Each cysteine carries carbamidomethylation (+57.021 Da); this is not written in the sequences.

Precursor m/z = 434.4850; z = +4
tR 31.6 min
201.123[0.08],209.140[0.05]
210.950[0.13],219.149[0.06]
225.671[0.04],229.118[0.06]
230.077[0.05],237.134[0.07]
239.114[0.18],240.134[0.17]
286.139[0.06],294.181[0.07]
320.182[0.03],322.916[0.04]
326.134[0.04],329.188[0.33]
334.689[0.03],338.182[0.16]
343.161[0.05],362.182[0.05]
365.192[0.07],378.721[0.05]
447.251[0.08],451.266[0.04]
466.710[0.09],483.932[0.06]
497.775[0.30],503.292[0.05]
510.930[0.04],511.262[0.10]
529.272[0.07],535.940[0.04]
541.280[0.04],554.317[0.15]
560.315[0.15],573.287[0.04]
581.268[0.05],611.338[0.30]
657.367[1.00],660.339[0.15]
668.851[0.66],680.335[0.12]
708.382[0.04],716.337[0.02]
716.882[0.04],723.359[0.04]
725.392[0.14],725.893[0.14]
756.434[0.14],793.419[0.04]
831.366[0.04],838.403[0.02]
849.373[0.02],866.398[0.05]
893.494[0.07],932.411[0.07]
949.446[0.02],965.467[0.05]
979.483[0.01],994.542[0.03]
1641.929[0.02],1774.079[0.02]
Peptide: IGS[Formyl]LDNITHVPGGGNKK - toss-up, 55%; alternatively [Formyl]-IGSLDNITHVPGGGNKK - long shot, 30%
The fragments leave the site open.
Species: Homo sapiens | Neutral mass: 1733.911 Da
Annotated peaks (first sequence): int S[Formyl]L-CO (201.123); int HV-CO (209.140); int S[Formyl]L (229.118); int DN (230.077); int HV (237.134); int TH (239.114); b3 (286.139); y7^2+ (329.188); int THV (338.182); int LDN (343.161); y8^2+ (378.721); y9^2+ (447.251); int ITHV (451.266); y14^3+ (483.932); y10^2+ (497.775); y5 (503.292); int PGGGNK (511.262); y16^3+ (541.280); y11^2+ (554.317); y6 (560.315); y12^2+ (611.338); y7 (657.367); y13-NH3^2+ (660.339); y13^2+ (668.851); y14-NH3^2+ (716.882); b7-H2O (723.359); y14^2+ (725.392); y14^2+ 13C (725.893); y8 (756.434); y9 (893.494); b9 (979.483); y10 (994.542)

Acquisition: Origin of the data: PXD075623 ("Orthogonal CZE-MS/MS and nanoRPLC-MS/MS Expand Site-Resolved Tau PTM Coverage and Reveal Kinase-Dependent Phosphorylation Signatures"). Taxon: Homo sapiens. The peptides result from digestion with trypsin. Which instrument and fragmentation? Orbitrap Exploris 480 and HCD.